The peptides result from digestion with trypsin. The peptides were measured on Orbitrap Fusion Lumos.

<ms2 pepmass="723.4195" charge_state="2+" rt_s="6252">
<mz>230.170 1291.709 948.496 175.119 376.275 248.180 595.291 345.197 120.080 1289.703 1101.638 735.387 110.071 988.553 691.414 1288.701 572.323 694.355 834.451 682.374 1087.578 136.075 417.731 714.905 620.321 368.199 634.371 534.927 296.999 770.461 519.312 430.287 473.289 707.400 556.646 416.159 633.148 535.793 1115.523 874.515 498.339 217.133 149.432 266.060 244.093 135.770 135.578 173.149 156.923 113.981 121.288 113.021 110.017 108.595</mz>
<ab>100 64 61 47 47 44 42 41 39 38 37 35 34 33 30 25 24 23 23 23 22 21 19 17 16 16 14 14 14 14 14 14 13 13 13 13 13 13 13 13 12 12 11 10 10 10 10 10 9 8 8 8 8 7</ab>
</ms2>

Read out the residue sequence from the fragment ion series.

The neutral mass is 1444.824 Da for the 2+ precursor at m/z 723.4195.

y ladder (C-terminus first), start = water + proton (19.018):
y1 175.119: +156.101 = R
y(n) 498.339: +323.220 = an unread stretch
y(n) 874.515: +376.176 = an unread stretch
y(n) 988.553: +114.038 = N
y(n) 1101.638: +113.085 = L/I
What is left from the last y ion to MH+: 344.19 = D with the terminal +229.16

b ions, from the N-terminus, starting at a proton (1.007):
b1 345.197: +344.190 = D with the terminal +229.16
b3 572.323: +227.126 = possibly A + R, or L/I + N, or Q + V
b4 735.387: +163.064 = Y
b5 834.451: +99.064 = V
b6 948.496: +114.045 = N

Sequence with mass gaps: [+229.1629]-DLNYVN[gap 323.220]R. I and L are not distinguished.

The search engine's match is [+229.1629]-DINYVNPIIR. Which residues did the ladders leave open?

323.220 Da is PII, whose residues add up to 323.221.
Its calculated mass is 1444.824 Da, and the precursor gives 1444.824.

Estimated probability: 99%
Peak labels: y1 at 175.119, y4 at 498.339, y7 at 874.515, y8 at 988.553, y9 at 1101.638, b1 at 345.197, b3 at 572.323, b4 at 735.387, b5 at 834.451, b6 at 948.496, a2 at 430.287, precursor-NH3^2 at 714.905, imm. Y at 136.075, whole tag at 230.170